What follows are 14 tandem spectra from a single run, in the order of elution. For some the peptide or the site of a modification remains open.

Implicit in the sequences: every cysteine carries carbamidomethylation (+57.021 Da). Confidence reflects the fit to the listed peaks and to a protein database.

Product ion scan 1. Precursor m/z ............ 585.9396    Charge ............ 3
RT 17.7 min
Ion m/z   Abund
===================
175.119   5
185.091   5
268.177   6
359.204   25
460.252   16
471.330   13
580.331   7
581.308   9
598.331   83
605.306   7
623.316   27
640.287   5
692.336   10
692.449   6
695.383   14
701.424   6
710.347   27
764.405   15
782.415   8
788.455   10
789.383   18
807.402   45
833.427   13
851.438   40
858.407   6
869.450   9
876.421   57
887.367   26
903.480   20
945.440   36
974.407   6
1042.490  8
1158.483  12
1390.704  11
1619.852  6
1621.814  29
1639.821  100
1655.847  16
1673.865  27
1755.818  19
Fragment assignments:
ion	m/z
y1 +R	175.12
y3 +PS	359.20
y4 +T	460.25
y5 +Y	623.32
y6 +S	710.35
y7 +P	807.40
y8 +S[Phospho]	974.41
y10 +PS	1158.48
b5	598.33
b6 +P	695.38
b7 +S	782.42
y5-H2O	605.31
y6-H2O	692.34
y7-H2O	789.38
y8-H3PO4	876.42
b2-NH3	268.18
b5-NH3	581.31
b7-H2O	764.41
b8-H3PO4	851.44
prec	1755.82
internal PS	185.09
Peptide: KRPTDPSS[Phospho]PSYTPSR
Match confidence: likely, 80%
Alternatives: KRPTDPSSPS[Phospho]YTPSR (long shot, 15%)

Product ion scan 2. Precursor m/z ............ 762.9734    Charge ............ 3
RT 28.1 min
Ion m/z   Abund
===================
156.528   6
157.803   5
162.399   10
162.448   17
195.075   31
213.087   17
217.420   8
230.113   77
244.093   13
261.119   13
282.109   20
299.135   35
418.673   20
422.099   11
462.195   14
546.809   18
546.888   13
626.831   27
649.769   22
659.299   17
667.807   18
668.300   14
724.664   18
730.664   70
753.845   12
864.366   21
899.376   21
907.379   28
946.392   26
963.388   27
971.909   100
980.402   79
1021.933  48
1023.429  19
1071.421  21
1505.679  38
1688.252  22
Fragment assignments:
ion	m/z
y2 +NQ	261.12
y4 +NS	462.20
y11++	667.81
y14++ +YDD	864.37
b2 +TQ	230.11
y2-NH3	244.09
y11-NH3++	659.30
y16-H3PO4++	980.40
b2-NH3	213.09
b3-H3PO4	299.14
b17-H3PO4++	1021.93
Peptide: TQS[Phospho]YYDDLKNHHENNSNQ
Match confidence: very likely, 85%
Alternatives: nothing close
Order not fixed by the main ion series: T1-Q2, S3-Y4, Y5-D7, L8-N14, N15-S16, N17-Q18

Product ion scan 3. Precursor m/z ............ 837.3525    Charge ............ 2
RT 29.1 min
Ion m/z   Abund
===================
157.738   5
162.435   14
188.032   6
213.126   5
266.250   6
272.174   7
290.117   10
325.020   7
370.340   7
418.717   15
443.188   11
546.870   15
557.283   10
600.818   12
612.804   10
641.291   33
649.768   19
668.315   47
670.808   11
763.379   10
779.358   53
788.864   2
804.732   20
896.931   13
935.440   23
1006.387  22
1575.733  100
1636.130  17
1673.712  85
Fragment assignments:
ion	m/z
y4	443.19
y6 +PT	641.29
y9 +PST[Phospho]	1006.39
b3 +TMG	290.12
b6 +LHQ	668.32
b9-H3PO4	935.44
Peptide: TMGLHQPST[Phospho]PTHSAE
Match confidence: toss-up, 60%
Alternatives: TMGLHQPS[Phospho]TPTHSAE (long shot, 30%)

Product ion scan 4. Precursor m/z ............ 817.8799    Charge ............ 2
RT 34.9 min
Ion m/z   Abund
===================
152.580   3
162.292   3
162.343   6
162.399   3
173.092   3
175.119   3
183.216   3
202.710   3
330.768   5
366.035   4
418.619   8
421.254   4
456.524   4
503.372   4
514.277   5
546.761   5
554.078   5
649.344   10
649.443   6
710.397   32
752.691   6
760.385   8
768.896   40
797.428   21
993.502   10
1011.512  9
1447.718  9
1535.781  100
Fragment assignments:
ion	m/z
y1 +R	175.12
y4 +TTH	514.28
y6 +PV	710.40
y7 +S	797.43
y9 +DV	1011.51
b2 +AT	173.09
y9-H2O	993.50
prec-H3PO4++	768.90
Peptide: ATANS[Phospho]VDVSPVTTHR
Match confidence: very likely, 85%
Alternatives: nothing close
Order not fixed by the main ion series: A1-T2, A3-V6, D7-V8, P10-V11, T12-H14

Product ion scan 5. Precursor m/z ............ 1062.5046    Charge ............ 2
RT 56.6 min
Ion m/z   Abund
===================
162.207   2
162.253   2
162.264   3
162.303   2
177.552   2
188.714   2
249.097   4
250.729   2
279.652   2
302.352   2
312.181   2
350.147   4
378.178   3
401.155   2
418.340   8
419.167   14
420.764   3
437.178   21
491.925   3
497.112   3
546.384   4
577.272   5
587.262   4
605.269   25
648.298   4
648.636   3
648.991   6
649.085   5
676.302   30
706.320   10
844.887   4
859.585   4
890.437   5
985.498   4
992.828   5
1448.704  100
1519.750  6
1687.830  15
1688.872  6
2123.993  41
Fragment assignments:
ion	m/z
y3 +ACK	378.18
y6 +AQE	706.32
y8 +AL	890.44
y14	1448.70
y15 +A	1519.75
y17 +PA	1687.83
b2 +[Gln->pyro-Glu]-QH	249.10
b3 +T	350.15
b4 +S	437.18
b6 +PA	605.27
b7 +A	676.30
b4-H2O	419.17
b6-H2O	587.26
a6	577.27
prec	2123.99
Peptide: [Gln->pyro-Glu]-QHTSPAAPTTSTAALAQEACK
Match confidence: very likely, 90%
Alternatives: nothing close
Order not fixed by the main ion series: Q1-H2, P5-A6, P8-A13, A14-L15, A16-E18, A19-K21

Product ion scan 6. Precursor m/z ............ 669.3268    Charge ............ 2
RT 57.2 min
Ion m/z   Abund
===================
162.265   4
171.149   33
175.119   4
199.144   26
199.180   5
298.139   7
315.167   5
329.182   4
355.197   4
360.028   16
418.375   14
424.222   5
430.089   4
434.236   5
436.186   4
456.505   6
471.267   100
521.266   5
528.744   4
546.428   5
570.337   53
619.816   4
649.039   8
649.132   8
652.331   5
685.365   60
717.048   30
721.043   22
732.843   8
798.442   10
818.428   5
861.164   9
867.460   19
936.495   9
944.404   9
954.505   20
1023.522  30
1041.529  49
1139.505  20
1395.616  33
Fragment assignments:
ion	m/z
y1 +R	175.12
y4 +PQA	471.27
y5 +V	570.34
y6 +D	685.37
y7 +I	798.44
y10 +SSS[Phospho]	1139.51
b2 +VV	199.14
y8-H3PO4	867.46
y8-H3PO4++	434.24
y9-H3PO4	954.51
y10-H3PO4	1041.53
y10-H3PO4++	521.27
b4-H2O	355.20
a2	171.15
Peptide: VVSSS[Phospho]IDVPQAR
Match confidence: very likely, 90%
Alternatives: VVSS[Phospho]SIDVPQAR (long shot, 5%)
Order not fixed by the main ion series: S3-S5, P9-A11

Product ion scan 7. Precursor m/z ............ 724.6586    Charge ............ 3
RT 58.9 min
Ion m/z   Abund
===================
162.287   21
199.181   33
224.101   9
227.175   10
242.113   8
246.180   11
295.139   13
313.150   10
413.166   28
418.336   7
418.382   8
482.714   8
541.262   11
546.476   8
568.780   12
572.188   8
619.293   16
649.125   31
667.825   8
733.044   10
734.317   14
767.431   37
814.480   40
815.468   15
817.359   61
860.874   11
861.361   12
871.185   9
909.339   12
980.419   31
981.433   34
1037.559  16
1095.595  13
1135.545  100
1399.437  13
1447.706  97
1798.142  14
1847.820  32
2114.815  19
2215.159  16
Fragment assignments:
ion	m/z
y2 +VK	246.18
y5 +DEE	619.29
y6 +D	734.32
y15++	909.34
b2 +LL	227.18
b7	767.43
y7-H3PO4	817.36
y8-H3PO4	980.42
y16-H3PO4	1847.82
a2	199.18
internal PGEE	413.17
Peptide: LLKPGEEPTEYT[Phospho]DDEEVK
Match confidence: very likely, 85%
Alternatives: nothing close
Order not fixed by the main ion series: P4-E7, P8-T12, D14-E16, V17-K18

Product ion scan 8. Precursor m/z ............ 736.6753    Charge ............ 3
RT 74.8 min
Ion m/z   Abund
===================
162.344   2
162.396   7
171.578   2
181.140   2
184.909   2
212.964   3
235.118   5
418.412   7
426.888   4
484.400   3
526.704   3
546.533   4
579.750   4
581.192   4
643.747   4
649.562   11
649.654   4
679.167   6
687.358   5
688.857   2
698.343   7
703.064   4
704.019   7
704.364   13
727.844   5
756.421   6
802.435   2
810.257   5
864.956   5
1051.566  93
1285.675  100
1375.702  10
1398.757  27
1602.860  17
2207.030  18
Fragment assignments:
ion	m/z
y10	1051.57
y12 +PH	1285.68
y13 +L	1398.76
y14++ +L	756.42
b7	810.26
b6-H2O	679.17
prec-H3PO4+++	704.02
internal PH	235.12
Peptide: [Gln->pyro-Glu]-QSS[Phospho]DSELLPHPPSTGPSRPR
Match confidence: long shot, 25%
Alternatives: [Gln->pyro-Glu]-QS[Phospho]SDSELLPHPPSTGPSRPR (long shot, 20%); [Gln->pyro-Glu]-QSSDS[Phospho]ELLPHPPSTGPSRPR (long shot, 15%)

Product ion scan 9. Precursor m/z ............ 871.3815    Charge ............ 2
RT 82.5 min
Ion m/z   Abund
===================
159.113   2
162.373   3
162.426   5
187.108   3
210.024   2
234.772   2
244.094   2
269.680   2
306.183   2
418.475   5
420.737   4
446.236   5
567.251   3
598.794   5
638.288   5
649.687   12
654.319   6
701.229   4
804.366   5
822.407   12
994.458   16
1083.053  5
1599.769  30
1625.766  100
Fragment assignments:
ion	m/z
b2 +SV	187.11
b5 +DQH	567.25
b6 +A	638.29
b9 +NEI	994.46
a2	159.11
prec-H3PO4++	822.41
Peptide: SVDQHANEIWTS[Phospho]FK
Match confidence: toss-up, 50%
Alternatives: SVDQHANEIWT[Phospho]SFK (toss-up, 40%)

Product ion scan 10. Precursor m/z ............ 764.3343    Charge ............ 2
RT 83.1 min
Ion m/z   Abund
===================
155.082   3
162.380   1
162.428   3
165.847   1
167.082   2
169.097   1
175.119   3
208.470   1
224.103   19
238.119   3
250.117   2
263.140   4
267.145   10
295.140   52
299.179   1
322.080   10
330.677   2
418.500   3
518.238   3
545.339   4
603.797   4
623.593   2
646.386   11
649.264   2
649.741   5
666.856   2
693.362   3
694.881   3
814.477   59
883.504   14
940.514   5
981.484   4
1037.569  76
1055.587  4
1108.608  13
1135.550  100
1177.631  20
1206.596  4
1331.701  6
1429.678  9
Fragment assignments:
ion	m/z
y1 +R	175.12
y5	545.34
y6 +T	646.39
y8 +PA	814.48
y9 +S[Phospho]	981.48
y11 +PG	1135.55
y12 +A	1206.60
y12++	603.80
b2 +GP	155.08
b3 +S[Phospho]	322.08
y9-H3PO4	883.50
y10-H3PO4	940.51
y11-H3PO4	1037.57
y12-H3PO4	1108.61
b3-H3PO4	224.10
b4-H3PO4	295.14
internal AP	169.10
Peptide: GPS[Phospho]APGS[Phospho]PATSIVAR
Match confidence: near certain, 99%
Alternatives: nothing close
Order not fixed by the main ion series: G1-P2, P5-G6, P8-A9, S11-A14

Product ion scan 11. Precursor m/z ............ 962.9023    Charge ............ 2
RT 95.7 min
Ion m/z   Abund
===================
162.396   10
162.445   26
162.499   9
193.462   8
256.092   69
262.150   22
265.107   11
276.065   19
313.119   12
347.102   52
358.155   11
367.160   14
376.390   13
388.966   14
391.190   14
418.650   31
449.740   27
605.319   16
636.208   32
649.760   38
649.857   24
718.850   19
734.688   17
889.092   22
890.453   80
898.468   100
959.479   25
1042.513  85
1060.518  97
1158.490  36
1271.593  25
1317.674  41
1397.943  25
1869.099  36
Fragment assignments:
ion	m/z
y2 +SR	262.15
y3 +E	391.19
y5 +TL	605.32
y8 +PTS	890.45
y10 +TS[Phospho]	1158.49
y11 +I	1271.59
b2 +DC	276.07
b3 +A	347.10
y9-H3PO4	959.48
y10-H3PO4	1060.52
y13-H3PO4	1317.67
b6-H2O	636.21
Peptide: DCAYGSITS[Phospho]PTSTLESR
Match confidence: near certain, 99%
Alternatives: nothing close
Order not fixed by the main ion series: D1-C2, Y4-S6, T8-S9, P10-S12, T13-L14, S16-R17

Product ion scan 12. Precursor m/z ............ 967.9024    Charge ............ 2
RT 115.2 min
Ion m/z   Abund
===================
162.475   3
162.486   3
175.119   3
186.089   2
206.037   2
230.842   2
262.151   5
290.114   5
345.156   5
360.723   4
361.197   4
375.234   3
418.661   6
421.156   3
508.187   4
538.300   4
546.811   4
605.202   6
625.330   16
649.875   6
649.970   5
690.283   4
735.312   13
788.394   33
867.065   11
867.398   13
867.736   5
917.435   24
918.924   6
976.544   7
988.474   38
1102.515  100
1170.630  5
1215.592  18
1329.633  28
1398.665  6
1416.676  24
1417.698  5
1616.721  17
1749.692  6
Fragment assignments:
ion	m/z
y1 +R	175.12
y2 +S	262.15
y3 +L	375.23
y4 +Y	538.30
y5 +S	625.33
y6 +Y	788.39
y7 +E	917.44
y8 +A	988.47
y9 +N	1102.52
y10 +I	1215.59
y11 +N	1329.63
y12 +S	1416.68
y12-H2O	1398.67
y14-H3PO4	1616.72
b3-H3PO4	290.11
b4-H3PO4	421.16
b5-H3PO4	508.19
b7-H3PO4	735.31
internal NA	186.09
Peptide: YGS[Phospho]MSNINAEYSYLSR
Match confidence: very likely, 95%
Alternatives: nothing close
Order not fixed by the main ion series: Y1-M4

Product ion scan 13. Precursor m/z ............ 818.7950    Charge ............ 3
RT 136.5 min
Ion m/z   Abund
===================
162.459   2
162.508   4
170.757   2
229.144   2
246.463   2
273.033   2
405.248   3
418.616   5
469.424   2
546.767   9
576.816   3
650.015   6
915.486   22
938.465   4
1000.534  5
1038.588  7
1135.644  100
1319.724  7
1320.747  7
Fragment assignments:
ion	m/z
y9	1038.59
y10 +P	1135.64
b9	915.49
b13	1319.72
internal PLPP	405.25
Peptide: APLPPDNPLPPPLPPTPDQVIIR
Match confidence: toss-up, 60%
Alternatives: nothing close

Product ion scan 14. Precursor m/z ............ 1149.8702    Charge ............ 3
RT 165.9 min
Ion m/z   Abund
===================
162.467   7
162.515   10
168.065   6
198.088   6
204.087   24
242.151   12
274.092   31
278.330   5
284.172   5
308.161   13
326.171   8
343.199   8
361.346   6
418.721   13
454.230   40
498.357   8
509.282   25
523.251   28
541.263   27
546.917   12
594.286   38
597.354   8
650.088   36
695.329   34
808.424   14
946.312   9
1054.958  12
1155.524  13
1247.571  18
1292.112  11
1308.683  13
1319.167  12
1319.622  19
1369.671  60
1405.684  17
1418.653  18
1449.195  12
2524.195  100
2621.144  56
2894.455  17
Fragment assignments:
ion	m/z
y2 +HK	284.17
y4 +PQ	509.28
y18++	1054.96
y25++	1418.65
b3 +[Gln->pyro-Glu]-QTL	326.17
b4 +Q	454.23
b5 +S	541.26
y12-H3PO4	1308.68
y23-H3PO4	2524.20
y25-H3PO4++	1369.67
b3-H2O	308.16
b5-H2O	523.25
b6-H2O	594.29
b7-H2O	695.33
b8-H2O	808.42
internal LQ	242.15
internal TLQ	343.20
Peptide: [Gln->pyro-Glu]-QTLQSATIEAIEAIETDEDGEAIRGFS[Phospho]PQHK
Match confidence: very likely, 90%
Alternatives: nothing close
Order not fixed by the main ion series: Q1-L3, T7-A13, I14-S27, P28-Q29, H30-K31

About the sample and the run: The biological material was derived from Carassius carassius. The study asks how protein phosphorylation in the brain and liver of the anoxia-tolerant crucian carp changes during anoxia and reoxygenation. Fish were kept 5 days in normoxia, 5 days in anoxia, or 5 days in anoxia followed by 1 day of reoxygenation, and phosphopeptides were quantified label-free. This deposit holds only brain runs. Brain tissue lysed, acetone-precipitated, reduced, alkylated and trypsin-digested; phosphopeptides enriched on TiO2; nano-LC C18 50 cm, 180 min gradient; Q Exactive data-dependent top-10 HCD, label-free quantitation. The proteins were cleaved with trypsin. MS instrument: Q Exactive.